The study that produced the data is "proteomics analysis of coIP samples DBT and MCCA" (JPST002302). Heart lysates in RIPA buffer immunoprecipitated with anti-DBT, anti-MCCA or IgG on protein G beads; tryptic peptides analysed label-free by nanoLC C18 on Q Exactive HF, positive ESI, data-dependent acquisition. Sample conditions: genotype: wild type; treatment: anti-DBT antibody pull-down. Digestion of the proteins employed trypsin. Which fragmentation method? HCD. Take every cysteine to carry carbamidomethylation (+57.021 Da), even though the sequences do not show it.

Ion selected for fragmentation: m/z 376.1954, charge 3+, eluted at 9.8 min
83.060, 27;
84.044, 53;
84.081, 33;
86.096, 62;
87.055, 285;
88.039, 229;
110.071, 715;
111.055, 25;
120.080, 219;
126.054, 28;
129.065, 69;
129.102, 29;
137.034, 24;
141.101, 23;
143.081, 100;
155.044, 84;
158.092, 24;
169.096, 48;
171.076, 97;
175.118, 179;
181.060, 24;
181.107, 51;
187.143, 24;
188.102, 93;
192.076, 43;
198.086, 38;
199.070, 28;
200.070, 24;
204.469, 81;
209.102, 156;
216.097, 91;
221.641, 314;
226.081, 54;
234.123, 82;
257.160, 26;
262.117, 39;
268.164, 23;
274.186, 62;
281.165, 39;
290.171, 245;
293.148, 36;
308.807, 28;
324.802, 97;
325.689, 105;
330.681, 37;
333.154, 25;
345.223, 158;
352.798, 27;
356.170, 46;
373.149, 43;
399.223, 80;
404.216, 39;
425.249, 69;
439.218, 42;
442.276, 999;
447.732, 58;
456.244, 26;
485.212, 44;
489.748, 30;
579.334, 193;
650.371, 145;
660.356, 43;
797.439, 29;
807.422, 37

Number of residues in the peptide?
Its length is 10 residues.

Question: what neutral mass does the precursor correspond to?
Take the m/z, subtract 1.00728, multiply what remains by 3, and you get 1125.564 Da.

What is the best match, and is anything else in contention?
NTNFAHPAVR - near certain

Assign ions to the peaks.
87.055 [a1]; 110.071 [imm(H)]; 120.080 [imm(F)]; 141.101 [int PA-CO]; 158.092 [y1-NH3]; 169.096 [int PA]; 175.118 [y1]; 181.107 [int AH-CO]; 188.102 [a2]; 198.086 [b2-H2O]; 199.070 [b2-NH3]; 209.102 [int AH]; 216.097 [b2]; 221.641 [y4++]; 234.123 [int NF-CO]; 257.160 [y2-NH3]; 262.117 [int NF]; 268.164 [int PAV]; 274.186 [y2]; 290.171 [y5++]; 325.689 [y6++]; 333.154 [int NFA]; 345.223 [y3]; 356.170 [int FAH]; 399.223 [y7++]; 425.249 [y4-NH3]; 442.276 [y4]; 447.732 [y8-NH3++]; 456.244 [y8++]; 579.334 [y5]; 650.371 [y6]; 797.439 [y7]

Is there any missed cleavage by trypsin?
No missed sites.

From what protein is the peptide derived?
Small ribosomal subunit protein mS29 (Dap3, Q9ER88), residues 107 to 116.